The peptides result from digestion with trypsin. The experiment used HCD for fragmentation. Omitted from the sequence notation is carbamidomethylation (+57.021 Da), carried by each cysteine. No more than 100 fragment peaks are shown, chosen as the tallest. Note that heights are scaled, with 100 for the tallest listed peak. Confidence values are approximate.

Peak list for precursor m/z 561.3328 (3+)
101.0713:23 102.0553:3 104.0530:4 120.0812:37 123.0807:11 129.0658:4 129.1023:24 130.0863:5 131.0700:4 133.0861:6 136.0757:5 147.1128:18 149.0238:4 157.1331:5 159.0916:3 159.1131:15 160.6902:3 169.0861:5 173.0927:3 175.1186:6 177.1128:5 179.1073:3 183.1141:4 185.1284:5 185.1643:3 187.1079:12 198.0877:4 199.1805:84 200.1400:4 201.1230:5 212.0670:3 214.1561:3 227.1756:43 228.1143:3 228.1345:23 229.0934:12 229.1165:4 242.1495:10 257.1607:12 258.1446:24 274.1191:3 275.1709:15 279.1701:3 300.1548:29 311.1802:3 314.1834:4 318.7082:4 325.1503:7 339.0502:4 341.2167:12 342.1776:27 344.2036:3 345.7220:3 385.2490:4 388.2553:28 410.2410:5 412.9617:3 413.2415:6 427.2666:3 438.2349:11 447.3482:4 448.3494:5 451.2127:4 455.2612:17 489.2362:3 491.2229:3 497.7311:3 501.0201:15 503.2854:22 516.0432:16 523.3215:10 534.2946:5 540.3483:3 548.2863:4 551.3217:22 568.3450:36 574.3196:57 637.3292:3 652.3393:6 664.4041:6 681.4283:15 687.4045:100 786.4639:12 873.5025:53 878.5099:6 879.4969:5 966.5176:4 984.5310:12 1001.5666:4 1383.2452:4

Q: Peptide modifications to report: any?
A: No reportable modification.

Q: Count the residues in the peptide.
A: Number of residues: 15.

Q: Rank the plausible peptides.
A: LILNNLQSVLADLQK
Confidence: high

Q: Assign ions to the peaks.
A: 101.0713 imm(Q) | 129.1023 y1-H2O | 130.0863 y1-NH3 | 147.1128 y1 | 157.1331 int. LA-CO | 159.1131 int. SV-CO | 185.1284 int. LA | 187.1079 int. SV | 199.1805 a2 | 200.1400 int. LN-CO | 201.1230 int. DL-CO | 214.1561 int. LQ-CO | 227.1756 b2 | 228.1345 int. LN | 229.0934 int. NN | 229.1165 int. DL | 242.1495 int. LQ | 257.1607 y2-H2O | 258.1446 y2-NH3 | 275.1709 y2 | 300.1548 int. LAD | 341.2167 int. ILN | 342.1776 int. LNN | 344.2036 y6^2+ | 388.2553 y3 | 413.2415 int. LADL | 455.2612 int. ILNN | 503.2854 y4 | 540.3483 a5 | 551.3217 b5-NH3 | 568.3450 b5 | 574.3196 y5 | 664.4041 b6-NH3 | 681.4283 b6 | 687.4045 y6 | 786.4639 y7 | 873.5025 y8 | 878.5099 b8-H2O | 879.4969 b8-NH3 | 984.5310 y9-NH3 | 1001.5666 y9